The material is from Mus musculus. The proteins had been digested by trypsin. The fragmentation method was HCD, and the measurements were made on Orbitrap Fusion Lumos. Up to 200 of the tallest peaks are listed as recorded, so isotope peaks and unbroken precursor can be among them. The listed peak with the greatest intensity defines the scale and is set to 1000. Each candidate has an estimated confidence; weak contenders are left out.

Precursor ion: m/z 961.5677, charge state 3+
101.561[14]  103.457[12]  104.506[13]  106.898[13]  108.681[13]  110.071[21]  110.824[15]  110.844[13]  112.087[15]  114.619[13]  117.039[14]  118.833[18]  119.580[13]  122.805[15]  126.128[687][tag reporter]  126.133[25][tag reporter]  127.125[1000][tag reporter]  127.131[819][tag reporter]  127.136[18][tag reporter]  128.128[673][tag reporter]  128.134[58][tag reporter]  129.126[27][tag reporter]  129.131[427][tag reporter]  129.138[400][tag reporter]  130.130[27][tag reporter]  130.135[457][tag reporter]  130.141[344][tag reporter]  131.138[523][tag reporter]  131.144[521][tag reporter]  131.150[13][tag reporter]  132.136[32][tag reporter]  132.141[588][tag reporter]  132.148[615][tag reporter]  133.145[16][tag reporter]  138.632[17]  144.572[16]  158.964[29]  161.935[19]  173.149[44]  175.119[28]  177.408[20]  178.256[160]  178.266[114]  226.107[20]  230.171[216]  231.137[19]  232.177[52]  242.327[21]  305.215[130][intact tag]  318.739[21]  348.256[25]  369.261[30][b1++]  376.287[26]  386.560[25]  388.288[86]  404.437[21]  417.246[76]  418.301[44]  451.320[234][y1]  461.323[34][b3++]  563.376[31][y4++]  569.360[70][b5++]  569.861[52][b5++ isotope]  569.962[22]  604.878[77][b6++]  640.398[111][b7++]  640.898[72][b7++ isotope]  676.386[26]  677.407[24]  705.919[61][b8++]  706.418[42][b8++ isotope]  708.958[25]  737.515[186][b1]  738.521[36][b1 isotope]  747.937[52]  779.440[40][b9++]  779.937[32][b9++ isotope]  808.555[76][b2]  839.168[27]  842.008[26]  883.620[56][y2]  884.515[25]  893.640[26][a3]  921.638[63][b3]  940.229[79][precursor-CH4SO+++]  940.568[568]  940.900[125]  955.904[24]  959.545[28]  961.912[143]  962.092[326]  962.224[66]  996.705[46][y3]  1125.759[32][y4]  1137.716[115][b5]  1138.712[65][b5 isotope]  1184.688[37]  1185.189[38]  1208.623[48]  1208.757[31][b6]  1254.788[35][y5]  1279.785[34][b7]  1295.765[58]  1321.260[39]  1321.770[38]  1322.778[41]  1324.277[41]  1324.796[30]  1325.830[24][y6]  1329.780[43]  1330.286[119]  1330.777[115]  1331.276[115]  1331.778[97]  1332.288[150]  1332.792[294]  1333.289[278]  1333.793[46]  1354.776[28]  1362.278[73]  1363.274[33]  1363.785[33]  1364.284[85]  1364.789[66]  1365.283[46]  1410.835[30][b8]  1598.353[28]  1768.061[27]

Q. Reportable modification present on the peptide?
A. Yes. Mods: a TMTpro tag on the N-terminus, a TMTpro tag on K1, oxidation on M9, a TMTpro tag on K14 and a TMTpro tag on K15.

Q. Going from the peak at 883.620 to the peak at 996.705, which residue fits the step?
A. The interval measures 113.085 and matches leucine or isoleucine (L/I), residue mass 113.084.

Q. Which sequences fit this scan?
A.
#1 (+304.21)-K(+304.21)AITDAAMM(+15.99)AEELK(+304.21)K(+304.21)	0.98

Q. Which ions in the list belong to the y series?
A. y1, y2, y3, y4, y5 and y6.

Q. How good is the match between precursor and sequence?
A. The mass error is +1.7 ppm, as the calculated m/z is 961.5660.

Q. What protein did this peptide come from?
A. Myosin-2 (Myh2, G3UW82), residues 1764 to 1778; number of other genes with the same peptide: 8.

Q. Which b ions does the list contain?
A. b1, b2, b3, b5, b6, b7, b8 and b9.